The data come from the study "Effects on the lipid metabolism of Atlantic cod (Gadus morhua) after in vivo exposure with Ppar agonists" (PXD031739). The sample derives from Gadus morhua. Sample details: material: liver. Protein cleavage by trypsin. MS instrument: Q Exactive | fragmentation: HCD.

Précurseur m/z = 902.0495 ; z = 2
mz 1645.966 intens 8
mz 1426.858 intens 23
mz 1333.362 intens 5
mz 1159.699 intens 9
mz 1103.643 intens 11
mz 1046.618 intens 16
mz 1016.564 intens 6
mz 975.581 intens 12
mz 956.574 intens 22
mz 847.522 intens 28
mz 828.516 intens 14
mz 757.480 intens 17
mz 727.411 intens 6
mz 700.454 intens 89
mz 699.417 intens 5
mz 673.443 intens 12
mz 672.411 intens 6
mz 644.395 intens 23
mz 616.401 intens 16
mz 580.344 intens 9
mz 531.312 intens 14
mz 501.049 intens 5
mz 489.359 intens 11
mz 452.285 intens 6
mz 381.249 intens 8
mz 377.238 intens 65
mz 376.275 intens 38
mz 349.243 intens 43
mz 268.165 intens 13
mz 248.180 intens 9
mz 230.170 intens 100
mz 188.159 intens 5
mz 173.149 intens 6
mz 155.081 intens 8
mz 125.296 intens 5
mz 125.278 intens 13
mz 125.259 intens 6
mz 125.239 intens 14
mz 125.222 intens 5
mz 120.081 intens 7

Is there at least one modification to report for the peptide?
Yes, the peptide is modified: a TMT 6/10/11-plex tag on the N-terminus and a TMT 6/10/11-plex tag on K12.

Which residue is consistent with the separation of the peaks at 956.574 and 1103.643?
Here the gap is 147.069, a match for phenylalanine (F) with its residue mass of 147.068.

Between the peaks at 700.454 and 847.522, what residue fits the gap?
The spacing comes out at 147.068. That corresponds to phenylalanine (F), residue mass 147.068.

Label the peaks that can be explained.
120.081 (Imm-F); 155.081 (int(PG)); 230.170 (tag ion); 268.165 (int(PGI)); 349.243 (a1); 376.275 (y1); 377.238 (b1); 381.249 (int(PGIL)); 452.285 (int(PGILA)); 489.359 (y2); 531.312 (b3); 580.344 (int(PGILAQ)); 616.401 (a4); 644.395 (b4); 700.454 (y4); 757.480 (b5); 828.516 (b6); 847.522 (y5); 956.574 (b7); 975.581 (y6); 1046.618 (y7); 1103.643 (b8); 1159.699 (y8); 1426.858 (y11)

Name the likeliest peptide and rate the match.
1. (tmt)-FPGILAQFPNIK(tmt) - very strong

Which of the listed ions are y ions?
y1, y2, y4, y5, y6, y7, y8 and y11.